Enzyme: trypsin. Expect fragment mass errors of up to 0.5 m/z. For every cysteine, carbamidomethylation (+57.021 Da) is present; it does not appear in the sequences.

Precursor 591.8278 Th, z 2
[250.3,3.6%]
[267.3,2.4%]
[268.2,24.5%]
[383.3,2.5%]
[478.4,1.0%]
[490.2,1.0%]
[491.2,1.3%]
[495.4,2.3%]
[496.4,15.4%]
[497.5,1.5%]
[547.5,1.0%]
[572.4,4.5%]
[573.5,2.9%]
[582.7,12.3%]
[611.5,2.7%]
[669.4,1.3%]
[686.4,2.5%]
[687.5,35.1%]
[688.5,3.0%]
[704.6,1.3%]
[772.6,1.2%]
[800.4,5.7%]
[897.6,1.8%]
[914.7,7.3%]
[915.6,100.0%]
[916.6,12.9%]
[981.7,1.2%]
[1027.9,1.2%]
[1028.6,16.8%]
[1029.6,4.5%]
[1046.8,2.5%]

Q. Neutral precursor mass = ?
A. It comes to 1181.641 Da, via (m/z − 1.00728) × 2.

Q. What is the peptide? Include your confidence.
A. R(+10.01)YLEDIDLK(+8.01)
Est. probability: 0.99

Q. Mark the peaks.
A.
  250.3 y2-18
  268.2 y2
  383.3 y3
  478.4 y4-18
  496.4 y4
  497.5 y4 isotope
  572.4 b4
  582.7 precursor-18^2+
  611.5 y5
  669.4 b5-18
  687.5 b5
  688.5 b5 isotope
  800.4 b6
  915.6 b7
  916.6 b7 isotope
  1028.6 b8
  1029.6 b8 isotope

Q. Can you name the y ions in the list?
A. y2, y3, y4 and y5.

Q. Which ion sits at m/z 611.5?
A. The peak at m/z 611.5 is the ion y5, which here means the last 5 residues (DIDLK), charge 1+.